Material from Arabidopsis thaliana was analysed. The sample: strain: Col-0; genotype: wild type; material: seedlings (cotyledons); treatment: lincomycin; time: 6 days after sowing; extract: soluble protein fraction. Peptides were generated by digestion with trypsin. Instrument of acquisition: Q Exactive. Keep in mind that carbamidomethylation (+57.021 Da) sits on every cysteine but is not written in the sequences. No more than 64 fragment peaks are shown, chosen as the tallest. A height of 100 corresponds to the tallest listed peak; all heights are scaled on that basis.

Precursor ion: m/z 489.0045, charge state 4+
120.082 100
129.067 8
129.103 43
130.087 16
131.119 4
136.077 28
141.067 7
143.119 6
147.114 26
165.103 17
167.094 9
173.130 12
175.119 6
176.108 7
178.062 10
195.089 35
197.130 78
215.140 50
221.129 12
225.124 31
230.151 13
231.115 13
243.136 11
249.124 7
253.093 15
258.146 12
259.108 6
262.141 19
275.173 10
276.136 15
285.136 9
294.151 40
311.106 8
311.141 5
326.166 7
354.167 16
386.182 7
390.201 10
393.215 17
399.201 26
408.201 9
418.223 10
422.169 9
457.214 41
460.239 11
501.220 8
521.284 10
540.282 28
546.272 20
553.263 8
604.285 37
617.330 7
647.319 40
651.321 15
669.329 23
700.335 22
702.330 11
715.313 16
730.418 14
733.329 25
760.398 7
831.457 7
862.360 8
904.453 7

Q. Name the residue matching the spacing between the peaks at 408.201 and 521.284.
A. gap=113.083; residue=leucine or isoleucine (L/I); residue mass=113.084

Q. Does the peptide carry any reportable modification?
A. Nope.

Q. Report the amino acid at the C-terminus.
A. K = lysine.

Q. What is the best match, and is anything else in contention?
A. GHVNLKDAVDGSITFHDK
Conf.: near certain

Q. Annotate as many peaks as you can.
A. 120.08 [immonium F] | 129.10 [y1-18] | 130.09 [y1-17] | 147.11 [y1] | 167.09 [a2] | 195.09 [b2] | 258.15 [internal GSI] | 262.14 [y2] | 294.15 [b3] | 386.18 [internal TFH] | 399.20 [y3] | 408.20 [b4] | 418.22 [b8^2] | 521.28 [b5] | 546.27 [y4] | 647.32 [y5] | 760.40 [y6] | 904.45 [y8]

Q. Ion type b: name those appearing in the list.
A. b2, b3, b4, b5 and b8.

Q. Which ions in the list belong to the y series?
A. y1, y2, y3, y4, y5, y6 and y8.